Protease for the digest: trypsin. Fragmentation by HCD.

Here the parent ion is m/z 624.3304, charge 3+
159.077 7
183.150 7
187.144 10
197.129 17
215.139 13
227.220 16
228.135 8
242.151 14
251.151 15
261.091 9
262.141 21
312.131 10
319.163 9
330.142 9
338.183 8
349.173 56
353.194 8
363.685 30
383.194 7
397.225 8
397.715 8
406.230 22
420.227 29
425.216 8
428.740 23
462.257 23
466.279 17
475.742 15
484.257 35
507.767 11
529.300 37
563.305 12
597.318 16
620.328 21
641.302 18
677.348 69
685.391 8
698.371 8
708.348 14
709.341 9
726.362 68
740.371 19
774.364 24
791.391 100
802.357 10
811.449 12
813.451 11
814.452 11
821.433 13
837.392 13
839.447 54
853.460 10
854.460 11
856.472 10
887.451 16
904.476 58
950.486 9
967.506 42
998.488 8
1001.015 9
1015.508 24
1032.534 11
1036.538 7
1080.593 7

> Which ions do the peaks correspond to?
y2 +DK at 262.141, y3 +S at 349.173, y4 +I at 462.257, y5 +T at 563.305, y6 +G at 620.328, y7 +G at 677.348, y8 +N at 791.391, y9 +L at 904.476, y10 +Q at 1032.534, b3 +KSH at 353.194, b4 +L at 466.279, b5 +M at 597.318, b6 +E at 726.362, b6++ at 363.685, b7 +I at 839.447, b7++ at 420.227, b8 +Q at 967.506, b8++ at 484.257, b9 +L at 1080.593, y8-NH3 at 774.364, y9-NH3 at 887.451, y10-NH3 at 1015.508, y10-H2O++ at 507.767, b6-H2O at 708.348, b6-NH3 at 709.341, b7-H2O at 821.433, b8-NH3 at 950.486, b8-NH3++ at 475.742, a6 at 698.371, a7 at 811.449, internal GT at 159.077, internal TI-CO at 187.144, internal TI-H2O at 197.129, internal TI at 215.139, internal LN at 228.135, internal IQ at 242.151, internal HL at 251.151, internal ME at 261.091, internal NGGT at 330.142, internal SHL at 338.183

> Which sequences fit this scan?
KSHLMEIQLNGGTISDK (confidence 99%)

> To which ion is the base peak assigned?
It is y8 at m/z 791.391: the last 8 residues (NGGTISDK), charge 1+.

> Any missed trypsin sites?
Cleavage was missed after K1, for a total of 1.

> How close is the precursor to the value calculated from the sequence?
Referenced to the computed m/z of 624.3279, the error is +4.0 ppm.